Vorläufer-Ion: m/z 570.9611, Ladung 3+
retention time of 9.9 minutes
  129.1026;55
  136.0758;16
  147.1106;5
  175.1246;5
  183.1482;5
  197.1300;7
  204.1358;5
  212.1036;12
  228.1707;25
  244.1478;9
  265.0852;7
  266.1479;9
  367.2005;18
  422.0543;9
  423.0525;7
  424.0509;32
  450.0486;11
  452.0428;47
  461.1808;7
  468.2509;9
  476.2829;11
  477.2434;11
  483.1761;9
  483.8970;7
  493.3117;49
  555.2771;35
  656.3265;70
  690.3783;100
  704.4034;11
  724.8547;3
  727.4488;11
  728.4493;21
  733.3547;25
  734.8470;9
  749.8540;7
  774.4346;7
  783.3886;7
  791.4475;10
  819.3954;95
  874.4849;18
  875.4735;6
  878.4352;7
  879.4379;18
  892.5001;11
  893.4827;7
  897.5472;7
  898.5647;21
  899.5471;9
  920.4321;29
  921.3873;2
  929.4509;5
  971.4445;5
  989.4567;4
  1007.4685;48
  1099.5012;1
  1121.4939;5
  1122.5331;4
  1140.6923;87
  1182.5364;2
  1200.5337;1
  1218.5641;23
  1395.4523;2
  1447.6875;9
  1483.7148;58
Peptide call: KVPPAPNSTYTSTYGK
Match confidence: almost certain
Chemical formula: C77H119N19O25
Theoretical neutral mass: 1709.8625 Da
Precursor error: -0.6 ppm
Bond coverage: 12 of 15
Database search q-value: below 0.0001
Measured neutral mass: 1709.861 Da
Assignments:
  129.1026;55 (y1-H2O)
  136.0758;16 (Imm-Y)
  147.1106;5 (y1)
  175.1246;5 (unknown)
  183.1482;5 (unknown)
  197.1300;7 (int. VP)
  204.1358;5 (y2)
  212.1036;12 (int. PN)
  228.1707;25 (b2)
  244.1478;9 (unknown)
  265.0852;7 (unknown)
  266.1479;9 (int. PPA)
  367.2005;18 (y3)
  422.0543;9 (unknown)
  423.0525;7 (unknown)
  424.0509;32 (unknown)
  450.0486;11 (unknown)
  452.0428;47 (unknown)
  461.1808;7 (unknown)
  468.2509;9 (y4)
  476.2829;11 (b5-NH3)
  477.2434;11 (int. PPAPN)
  483.1761;9 (unknown)
  483.8970;7 (unknown)
  493.3117;49 (b5)
  555.2771;35 (y5)
  656.3265;70 (y6)
  690.3783;100 (unknown)
  704.4034;11 (b7)
  724.8547;3 (unknown)
  727.4488;11 (unknown)
  728.4493;21 (unknown)
  733.3547;25 (y14-H2O++)
  734.8470;9 (unknown)
  749.8540;7 (unknown)
  774.4346;7 (unknown)
  783.3886;7 (y15-NH3++)
  791.4475;10 (b8)
  819.3954;95 (y7)
  874.4849;18 (b9-H2O)
  875.4735;6 (b9-NH3)
  878.4352;7 (unknown)
  879.4379;18 (unknown)
  892.5001;11 (b9)
  893.4827;7 (unknown)
  897.5472;7 (unknown)
  898.5647;21 (unknown)
  899.5471;9 (unknown)
  920.4321;29 (y8)
  921.3873;2 (unknown)
  929.4509;5 (unknown)
  971.4445;5 (unknown)
  989.4567;4 (y9-H2O)
  1007.4685;48 (y9)
  1099.5012;1 (unknown)
  1121.4939;5 (y10)
  1122.5331;4 (unknown)
  1140.6923;87 (unknown)
  1182.5364;2 (unknown)
  1200.5337;1 (y11-H2O)
  1218.5641;23 (y11)
  1395.4523;2 (unknown)
  1447.6875;9 (unknown)
  1483.7148;58 (y14)

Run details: The sample: organism: Schwanniomyces etchellsii; strain: CECT 11406; material: yeast cells. Protease for the digest: trypsin. Mass spectrometer: TripleTOF 6600+.